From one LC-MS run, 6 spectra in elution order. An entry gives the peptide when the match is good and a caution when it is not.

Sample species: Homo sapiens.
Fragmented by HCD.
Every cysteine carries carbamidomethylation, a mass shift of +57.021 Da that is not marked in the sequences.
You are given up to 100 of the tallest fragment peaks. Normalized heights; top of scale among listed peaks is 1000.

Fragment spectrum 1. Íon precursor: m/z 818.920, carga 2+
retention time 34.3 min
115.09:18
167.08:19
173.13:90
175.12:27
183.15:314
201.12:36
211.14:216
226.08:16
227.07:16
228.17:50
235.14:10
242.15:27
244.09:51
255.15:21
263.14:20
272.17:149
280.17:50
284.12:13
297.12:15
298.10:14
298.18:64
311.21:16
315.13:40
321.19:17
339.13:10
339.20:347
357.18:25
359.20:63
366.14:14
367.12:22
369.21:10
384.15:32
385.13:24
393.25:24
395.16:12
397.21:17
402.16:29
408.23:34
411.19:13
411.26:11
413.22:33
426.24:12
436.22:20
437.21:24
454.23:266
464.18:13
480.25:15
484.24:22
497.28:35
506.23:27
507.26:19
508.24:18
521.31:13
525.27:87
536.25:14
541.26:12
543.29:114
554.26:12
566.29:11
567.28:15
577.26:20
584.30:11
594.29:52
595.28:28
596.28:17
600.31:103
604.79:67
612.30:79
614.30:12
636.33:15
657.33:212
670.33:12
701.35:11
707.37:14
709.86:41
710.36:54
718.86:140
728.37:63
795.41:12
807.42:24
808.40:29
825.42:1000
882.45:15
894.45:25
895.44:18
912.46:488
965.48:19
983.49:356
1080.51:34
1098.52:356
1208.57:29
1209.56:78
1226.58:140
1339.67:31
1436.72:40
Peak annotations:
- 175.12: y1
- 272.17: y2
- 359.20: y3
- 543.29: y5
- 600.31: y6
- 657.33: y7
- 728.37: y8
- 825.42: y9
- 413.22: y9++
- 912.46: y10
- 983.49: y11
- 1098.52: y12
- 1226.58: y13
- 1339.67: y14
- 670.33: y14++
- 1436.72: y15
- 718.86: y15++
- 201.12: b2
- 298.18: b3
- 411.26: b4
- 255.15: y2-NH3
- 710.36: y8-H2O
- 807.42: y9-H2O
- 808.40: y9-NH3
- 894.45: y10-H2O
- 895.44: y10-NH3
- 965.48: y11-H2O
- 1080.51: y12-H2O
- 1208.57: y13-H2O
- 1209.56: y13-NH3
- 604.79: y13-H2O++
- 709.86: y15-H2O++
- 280.17: b3-H2O
- 393.25: b4-H2O
- 521.31: b5-H2O
- 636.33: b6-H2O
- 707.37: b7-H2O
- 173.13: a2
- 183.15: internal LP-CO
- 211.14: internal LP
- 242.15: internal LQ
- 244.09: internal QD
- 315.13: internal QDA
- 339.20: internal PLQ
- 357.18: internal LQD
- 402.16: internal QDAS
- 454.23: internal PLQD
- 525.27: internal PLQDA
- 612.30: internal PLQDAS
Sequence: SLPLQDASPAGGPSSPR
Confidence: almost certain, 99%
Also possible: none found
Bond coverage: 14 of 16; Organism: Homo sapiens; Order not fixed by the main ion series: S1-L2, P13-S14

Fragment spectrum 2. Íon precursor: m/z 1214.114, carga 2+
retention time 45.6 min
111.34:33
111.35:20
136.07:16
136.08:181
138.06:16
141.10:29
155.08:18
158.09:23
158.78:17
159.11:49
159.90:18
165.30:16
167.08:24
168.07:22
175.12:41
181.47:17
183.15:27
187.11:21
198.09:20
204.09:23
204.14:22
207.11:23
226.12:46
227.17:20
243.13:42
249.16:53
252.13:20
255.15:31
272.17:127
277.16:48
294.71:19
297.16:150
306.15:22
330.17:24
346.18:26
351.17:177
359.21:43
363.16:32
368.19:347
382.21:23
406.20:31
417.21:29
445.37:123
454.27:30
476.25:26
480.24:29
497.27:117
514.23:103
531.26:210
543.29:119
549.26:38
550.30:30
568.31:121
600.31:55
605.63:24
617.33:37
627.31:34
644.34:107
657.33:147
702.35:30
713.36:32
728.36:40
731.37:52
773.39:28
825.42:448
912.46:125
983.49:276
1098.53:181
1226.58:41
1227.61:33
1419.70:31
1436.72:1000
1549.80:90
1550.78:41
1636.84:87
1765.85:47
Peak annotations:
- 175.12: y1
- 272.17: y2
- 359.21: y3
- 543.29: y5
- 600.31: y6
- 657.33: y7
- 728.36: y8
- 825.42: y9
- 912.46: y10
- 983.49: y11
- 1098.53: y12
- 1226.58: y13
- 1436.72: y15
- 1549.80: y16
- 1636.84: y17
- 1765.85: y18
- 187.11: b2
- 549.26: b6
- 158.09: y1-NH3
- 255.15: y2-NH3
- 1419.70: y15-NH3
- 226.12: b3-H2O
- 297.16: b4-H2O
- 368.19: b5-H2O
- 531.26: b6-H2O
- 644.34: b7-H2O
- 773.39: b8-H2O
- 159.11: a2
- 155.08: internal GP
- 243.13: internal LE
- 249.16: internal YL-CO
- 277.16: internal YL
- 306.15: internal AAY
- 330.17: internal LES
- 363.16: internal GAAY
- 406.20: internal YLE
- 136.08: imm. Y
Sequence: SVGAAYLESLPLQDASPAGGPSSPR
Confidence: almost certain, 99%
Also possible: none found
Bond coverage: 18 of 24; Organism: Homo sapiens; Order not fixed by the main ion series: S1-V2, G3-Y6, P11-L12, P21-S22

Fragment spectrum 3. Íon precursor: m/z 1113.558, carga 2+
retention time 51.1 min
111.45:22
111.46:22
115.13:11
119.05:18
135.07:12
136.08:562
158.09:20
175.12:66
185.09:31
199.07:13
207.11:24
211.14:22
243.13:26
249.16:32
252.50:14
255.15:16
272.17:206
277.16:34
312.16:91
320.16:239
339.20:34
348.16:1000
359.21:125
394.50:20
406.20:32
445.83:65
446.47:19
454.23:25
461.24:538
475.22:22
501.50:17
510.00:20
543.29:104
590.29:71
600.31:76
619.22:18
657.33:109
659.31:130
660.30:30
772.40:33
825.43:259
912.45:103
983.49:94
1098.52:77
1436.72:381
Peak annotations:
- 175.12: y1
- 272.17: y2
- 359.21: y3
- 543.29: y5
- 600.31: y6
- 657.33: y7
- 825.43: y9
- 912.45: y10
- 983.49: y11
- 1098.52: y12
- 1436.72: y15
- 185.09: b2
- 348.16: b3
- 461.24: b4
- 590.29: b5
- 158.09: y1-NH3
- 255.15: y2-NH3
- 659.31: b6-H2O
- 772.40: b7-H2O
- 320.16: a3
- 211.14: internal LP
- 243.13: internal LE
- 249.16: internal YL-CO
- 277.16: internal YL
- 339.20: internal PLQ
- 406.20: internal YLE
- 454.23: internal PLQD
- 136.08: imm. Y
Sequence: (+42.01)-AAYLESLPLQDASPAGGPSSPR
Confidence: almost certain, 99%
Also possible: none found
Bond coverage: 15 of 21; Organism: Homo sapiens; Order not fixed by the main ion series: A1-A2, S6-L7, P8-Q10, P14-A15, P18-S19

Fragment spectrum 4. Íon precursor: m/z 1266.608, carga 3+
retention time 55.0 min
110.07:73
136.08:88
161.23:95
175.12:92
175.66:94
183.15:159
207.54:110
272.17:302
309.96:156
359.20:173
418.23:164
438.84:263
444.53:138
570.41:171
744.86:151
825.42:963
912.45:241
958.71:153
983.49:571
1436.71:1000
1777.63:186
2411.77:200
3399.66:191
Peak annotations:
- 175.12: y1
- 272.17: y2
- 359.20: y3
- 825.42: y9
- 912.45: y10
- 983.49: y11
- 1436.71: y15
- 110.07: imm. H
- 136.08: imm. Y
Sequence: (+43.01)-LMSQPLMETCHSVGAAYLESLPLQDASPAGGPSSPR
Confidence: about even, 60%
Also possible: none found

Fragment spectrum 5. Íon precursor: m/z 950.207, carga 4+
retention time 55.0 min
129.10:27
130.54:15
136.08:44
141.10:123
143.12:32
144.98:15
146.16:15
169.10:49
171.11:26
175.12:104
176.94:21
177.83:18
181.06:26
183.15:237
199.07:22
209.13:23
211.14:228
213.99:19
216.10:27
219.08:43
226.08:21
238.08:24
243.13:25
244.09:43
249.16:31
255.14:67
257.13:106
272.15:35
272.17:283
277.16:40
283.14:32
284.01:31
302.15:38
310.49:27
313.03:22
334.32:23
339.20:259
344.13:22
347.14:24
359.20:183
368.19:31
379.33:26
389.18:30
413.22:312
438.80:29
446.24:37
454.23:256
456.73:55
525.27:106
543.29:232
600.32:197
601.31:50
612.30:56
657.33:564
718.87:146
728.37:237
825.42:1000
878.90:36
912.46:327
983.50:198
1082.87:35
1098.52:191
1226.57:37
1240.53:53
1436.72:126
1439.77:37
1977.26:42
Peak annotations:
- 175.12: y1
- 272.17: y2
- 359.20: y3
- 446.24: y4
- 543.29: y5
- 272.15: y5++
- 600.32: y6
- 657.33: y7
- 728.37: y8
- 825.42: y9
- 413.22: y9++
- 912.46: y10
- 456.73: y10++
- 983.50: y11
- 1098.52: y12
- 1226.57: y13
- 1436.72: y15
- 718.87: y15++
- 878.90: b16++
- 255.14: y2-NH3
- 129.10: a1
- 141.10: internal PA-CO
- 169.10: internal PA
- 183.15: internal PL-CO
- 211.14: internal PL
- 216.10: internal SQ
- 219.08: internal MS
- 243.13: internal LE
- 244.09: internal QD
- 249.16: internal YL-CO
- 277.16: internal YL
- 283.14: internal PAGG
- 339.20: internal QPL
- 347.14: internal MSQ
- 454.23: internal PLQD
- 525.27: internal PLQDA
- 612.30: internal PLQDAS
- 136.08: imm. Y
Sequence: (+43.01)-LMSQPLMETCHSVGAAYLESLPLQDASPAGGPSSPR
Confidence: highly likely, 90%
Also possible: none found
Bond coverage: 15 of 35; Organism: Homo sapiens; Order not fixed by the main ion series: L1-A16, Y17-L21, P22-L23

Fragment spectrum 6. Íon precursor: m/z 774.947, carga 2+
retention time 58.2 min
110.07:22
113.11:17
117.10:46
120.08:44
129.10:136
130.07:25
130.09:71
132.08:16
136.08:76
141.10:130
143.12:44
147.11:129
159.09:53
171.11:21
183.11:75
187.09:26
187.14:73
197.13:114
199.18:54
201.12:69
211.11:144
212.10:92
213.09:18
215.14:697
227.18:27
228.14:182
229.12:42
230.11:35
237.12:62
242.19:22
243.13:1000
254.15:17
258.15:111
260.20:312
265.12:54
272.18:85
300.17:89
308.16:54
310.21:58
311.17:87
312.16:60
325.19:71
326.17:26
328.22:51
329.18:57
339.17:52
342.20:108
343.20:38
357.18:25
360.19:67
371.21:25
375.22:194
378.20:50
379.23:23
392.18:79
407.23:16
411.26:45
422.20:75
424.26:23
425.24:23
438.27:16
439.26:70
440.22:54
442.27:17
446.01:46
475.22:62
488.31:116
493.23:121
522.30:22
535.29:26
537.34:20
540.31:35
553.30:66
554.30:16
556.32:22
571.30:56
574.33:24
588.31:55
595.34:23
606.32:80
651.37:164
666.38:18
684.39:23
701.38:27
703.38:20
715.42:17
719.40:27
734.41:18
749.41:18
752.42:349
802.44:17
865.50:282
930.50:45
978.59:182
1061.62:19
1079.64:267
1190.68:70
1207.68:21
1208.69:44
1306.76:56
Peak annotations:
- 147.11: y1
- 260.20: y2
- 375.22: y3
- 488.31: y4
- 651.37: y5
- 752.42: y6
- 865.50: y7
- 978.59: y8
- 1079.64: y9
- 1207.68: y10
- 1306.76: y11
- 243.13: b2
- 342.20: b3
- 571.30: b5
- 684.39: b6
- 129.10: y1-H2O
- 130.09: y1-NH3
- 242.19: y2-H2O
- 734.41: y6-H2O
- 1061.62: y9-H2O
- 1190.68: y10-NH3
- 595.34: y10-H2O++
- 553.30: b5-H2O
- 666.38: b6-H2O
- 215.14: a2
- 199.18: internal LI-CO
- 201.12: internal EV-CO
- 211.11: internal EV-H2O
- 212.10: internal QT-H2O
- 227.18: internal LI
- 228.14: internal VQ
- 229.12: internal EV
- 230.11: internal QT
- 237.12: internal TY-CO
- 265.12: internal TY
- 310.21: internal TLI-H2O
- 311.17: internal VQT-H2O
- 325.19: internal QTL-H2O
- 328.22: internal TLI
- 329.18: internal VQT
- 339.17: internal EVQ-H2O
- 343.20: internal QTL
- 357.18: internal EVQ
- 360.19: internal ITY-H2O
- 378.20: internal ITY
- 392.18: internal YID
- 442.27: internal VQTL
- 493.23: internal TYID
- 136.08: imm. Y
Sequence: IEVQTLITYIDLK
Confidence: almost certain, 99%
Also possible: none found
Bond coverage: 11 of 12; Organism: Homo sapiens; Order not fixed by the main ion series: I1-E2